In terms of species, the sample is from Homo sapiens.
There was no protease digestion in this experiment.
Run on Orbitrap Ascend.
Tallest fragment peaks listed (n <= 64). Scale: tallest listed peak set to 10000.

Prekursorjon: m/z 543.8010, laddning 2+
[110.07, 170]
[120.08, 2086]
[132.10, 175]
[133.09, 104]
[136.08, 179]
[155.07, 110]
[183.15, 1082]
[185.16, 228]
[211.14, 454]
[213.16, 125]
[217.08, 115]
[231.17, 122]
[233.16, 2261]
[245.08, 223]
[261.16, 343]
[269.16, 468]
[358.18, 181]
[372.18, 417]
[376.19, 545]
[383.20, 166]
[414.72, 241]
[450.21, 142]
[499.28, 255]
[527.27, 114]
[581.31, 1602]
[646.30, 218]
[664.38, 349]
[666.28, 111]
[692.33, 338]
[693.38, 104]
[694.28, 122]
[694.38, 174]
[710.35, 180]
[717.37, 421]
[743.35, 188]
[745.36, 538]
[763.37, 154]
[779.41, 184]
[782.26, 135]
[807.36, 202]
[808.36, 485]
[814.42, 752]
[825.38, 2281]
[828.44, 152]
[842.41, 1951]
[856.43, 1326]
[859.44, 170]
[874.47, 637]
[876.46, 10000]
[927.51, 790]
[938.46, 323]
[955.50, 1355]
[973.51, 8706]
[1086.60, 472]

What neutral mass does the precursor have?
1085.587 Da, which is the difference m/z − 1.00728 multiplied by 2.

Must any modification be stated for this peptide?
None to report.

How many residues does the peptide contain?
Residue count: 9.

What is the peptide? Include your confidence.
LPPDRNYVL
P(correct): 0.99

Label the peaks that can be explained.
y1 132.10 | imm. Y 136.08 | a2 183.15 | b2 211.14 | y2-H2O 213.16 | y2 231.17 | internal PDRNY 646.30 | y5 664.38 | b6 693.38 | internal PPDRNY 743.35 | internal PDRNYV 745.36 | y6 779.41 | a7 828.44 | b7 856.43 | y7-NH3 859.44 | y7 876.46 | a8 927.51 | b8 955.50 | y8 973.51 | p 1086.60
Probable second peptide in the scan: FLDEPTNHL/2 at m/z 543.27, with b2 261.16 | y2 269.16 | b3 376.19 | y3 383.20 | y5 581.31 | y6 710.35 | y7 825.38 | y8 938.46